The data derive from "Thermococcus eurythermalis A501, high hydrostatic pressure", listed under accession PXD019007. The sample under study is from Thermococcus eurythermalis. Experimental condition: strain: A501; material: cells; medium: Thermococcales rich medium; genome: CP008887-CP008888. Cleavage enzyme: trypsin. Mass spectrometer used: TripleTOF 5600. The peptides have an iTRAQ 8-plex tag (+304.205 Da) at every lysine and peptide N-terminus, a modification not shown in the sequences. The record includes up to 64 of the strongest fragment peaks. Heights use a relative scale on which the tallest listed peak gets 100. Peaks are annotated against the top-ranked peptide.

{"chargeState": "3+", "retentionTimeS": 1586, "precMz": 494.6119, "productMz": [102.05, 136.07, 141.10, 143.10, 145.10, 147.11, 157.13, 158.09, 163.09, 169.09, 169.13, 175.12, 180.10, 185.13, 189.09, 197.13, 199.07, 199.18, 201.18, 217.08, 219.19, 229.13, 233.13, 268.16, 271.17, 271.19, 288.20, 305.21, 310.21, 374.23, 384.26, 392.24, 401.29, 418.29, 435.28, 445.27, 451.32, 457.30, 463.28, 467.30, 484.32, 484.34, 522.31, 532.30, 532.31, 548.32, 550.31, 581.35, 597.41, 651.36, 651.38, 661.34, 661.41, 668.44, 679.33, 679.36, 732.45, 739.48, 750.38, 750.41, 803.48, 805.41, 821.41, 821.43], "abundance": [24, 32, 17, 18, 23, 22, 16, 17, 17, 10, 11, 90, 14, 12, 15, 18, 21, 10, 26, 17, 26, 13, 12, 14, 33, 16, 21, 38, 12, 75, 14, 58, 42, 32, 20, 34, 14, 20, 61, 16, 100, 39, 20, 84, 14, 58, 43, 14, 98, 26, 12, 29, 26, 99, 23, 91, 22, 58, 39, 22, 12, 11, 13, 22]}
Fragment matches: 175.12: y1, 288.20: y2, 401.29: y3, 548.32: y4, 661.41: y5, 732.45: y6, 803.48: y7, 392.24: b1, 463.28: b2, 550.31: b3, 679.36: b4, 750.41: b5, 821.43: b6, 158.09: y1-NH3, 271.17: y2-NH3, 384.26: y3-NH3, 597.41: y5-CH4SO, 668.44: y6-CH4SO, 739.48: y7-CH4SO, 445.27: b2-H2O, 532.30: b3-H2O, 661.34: b4-H2O, 435.28: a2, 522.31: a3, 651.36: a4, 102.05: immonium E
Assignment: SASEAAIM(+15.99)ILR (prob. 99%)
Modifications: oxidation on M8; Mass error: -5.9 ppm; Matched intensity: 57%; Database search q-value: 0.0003; Residues whose order the peaks leave open: none